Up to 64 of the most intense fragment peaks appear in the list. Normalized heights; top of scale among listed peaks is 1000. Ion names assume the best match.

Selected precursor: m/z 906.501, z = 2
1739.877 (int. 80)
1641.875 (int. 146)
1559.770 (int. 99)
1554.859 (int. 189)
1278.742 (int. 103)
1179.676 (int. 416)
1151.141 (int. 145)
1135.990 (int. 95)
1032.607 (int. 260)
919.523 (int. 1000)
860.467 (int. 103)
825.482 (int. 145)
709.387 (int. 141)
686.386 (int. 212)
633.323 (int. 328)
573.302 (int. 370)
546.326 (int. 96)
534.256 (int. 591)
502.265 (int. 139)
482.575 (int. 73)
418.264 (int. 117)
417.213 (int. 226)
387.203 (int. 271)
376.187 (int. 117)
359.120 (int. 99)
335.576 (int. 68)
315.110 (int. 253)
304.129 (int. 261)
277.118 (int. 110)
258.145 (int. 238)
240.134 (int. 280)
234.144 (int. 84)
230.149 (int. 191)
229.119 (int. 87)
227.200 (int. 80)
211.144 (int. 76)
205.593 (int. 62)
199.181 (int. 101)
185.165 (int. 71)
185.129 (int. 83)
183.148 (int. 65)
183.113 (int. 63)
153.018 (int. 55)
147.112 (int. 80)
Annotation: 147.112 = y1; 183.148 = internal LP-CO; 185.129 = internal AI; 211.144 = internal LP; 229.119 = internal EV; 230.149 = a2; 234.144 = y2; 240.134 = b2-H2O; 258.145 = b2; 277.118 = internal FE; 376.187 = internal FEV; 387.203 = b3-H2O; 418.264 = y4; 502.265 = internal PIYQ; 534.256 = b4; 546.326 = y5; 573.302 = internal PIYQA; 633.323 = b5; 686.386 = internal PIYQAI; 709.387 = y6; 919.523 = y8; 1032.607 = y9; 1179.676 = y10; 1278.742 = y11; 1554.859 = y13; 1641.875 = y14
Interpretation: [Carbamidomethyl]-ISFEVFLPIYQAISK
Certainty: 85%
Other contenders: none of these [15%]
Formula: C88H134N18O23 | Monoisotopic mass: 1810.9869 Da | Intensity explained: 74% | Measured neutral mass: 1810.987 Da

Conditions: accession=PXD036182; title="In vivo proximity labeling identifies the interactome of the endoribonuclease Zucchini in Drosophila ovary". The sample was sourced from Drosophila melanogaster. Conditions of this sample: material: ovary; extract: streptavidin-enriched biotinylated peptides. The protease here was trypsin. These are HCD spectra acquired on Orbitrap Eclipse.